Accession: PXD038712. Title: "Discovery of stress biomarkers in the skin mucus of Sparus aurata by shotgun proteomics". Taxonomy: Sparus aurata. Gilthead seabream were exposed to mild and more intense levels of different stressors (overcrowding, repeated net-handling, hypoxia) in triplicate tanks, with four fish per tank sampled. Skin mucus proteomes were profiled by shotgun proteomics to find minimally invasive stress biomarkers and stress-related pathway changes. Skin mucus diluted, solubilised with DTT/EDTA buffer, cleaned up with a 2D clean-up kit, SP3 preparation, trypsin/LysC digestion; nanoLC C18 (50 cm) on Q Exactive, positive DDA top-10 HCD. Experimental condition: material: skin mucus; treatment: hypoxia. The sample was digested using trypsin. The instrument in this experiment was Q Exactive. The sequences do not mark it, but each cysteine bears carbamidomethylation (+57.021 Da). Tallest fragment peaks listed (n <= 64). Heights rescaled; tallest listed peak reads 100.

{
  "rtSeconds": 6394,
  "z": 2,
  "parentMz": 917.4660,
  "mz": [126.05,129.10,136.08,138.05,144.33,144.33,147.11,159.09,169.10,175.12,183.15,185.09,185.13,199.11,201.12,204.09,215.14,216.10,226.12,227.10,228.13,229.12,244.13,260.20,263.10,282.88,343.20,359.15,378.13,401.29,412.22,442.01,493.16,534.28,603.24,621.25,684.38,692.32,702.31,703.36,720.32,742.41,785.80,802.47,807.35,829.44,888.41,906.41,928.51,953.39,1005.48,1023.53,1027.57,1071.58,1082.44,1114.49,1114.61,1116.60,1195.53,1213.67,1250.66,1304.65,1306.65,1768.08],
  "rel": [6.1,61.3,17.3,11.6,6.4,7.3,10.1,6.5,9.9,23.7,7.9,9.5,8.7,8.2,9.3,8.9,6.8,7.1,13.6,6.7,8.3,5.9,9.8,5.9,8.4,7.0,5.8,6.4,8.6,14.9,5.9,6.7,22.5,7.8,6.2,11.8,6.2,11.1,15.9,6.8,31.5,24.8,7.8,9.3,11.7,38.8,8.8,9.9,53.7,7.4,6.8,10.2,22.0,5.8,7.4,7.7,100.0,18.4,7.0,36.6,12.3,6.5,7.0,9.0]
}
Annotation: 175.12 = y1 | 401.29 = y3 | 742.41 = y6 | 829.44 = y7 | 928.51 = y8 | 1027.57 = y9 | 1114.61 = y10 | 1213.67 = y11 | 263.10 = b2 | 378.13 = b3 | 493.16 = b4 | 621.25 = b5 | 720.32 = b6 | 807.35 = b7 | 906.41 = b8 | 1005.48 = b9 | 603.24 = b5-H2O | 702.31 = b6-H2O | 888.41 = b8-H2O | 692.32 = a6 | 185.09 = SP internal | 199.11 = PE-CO internal | 201.12 = DI-CO internal | 227.10 = PE internal | 229.12 = DI internal | 244.13 = DK internal | 343.20 = DKV internal | 359.15 = DDK internal
Ranked matches:
* FDDDKVSVVSPEDILR (99%)
Elemental formula: C80H128N20O29
Calculated monoisotopic mass: 1832.9156 Da
Error: +1.0 ppm
Intensity explained: 60%
Bonds covered: 11 of 15
Observed mass: 1832.917 Da
Stretches of unproven order: F1-D2, P11-D13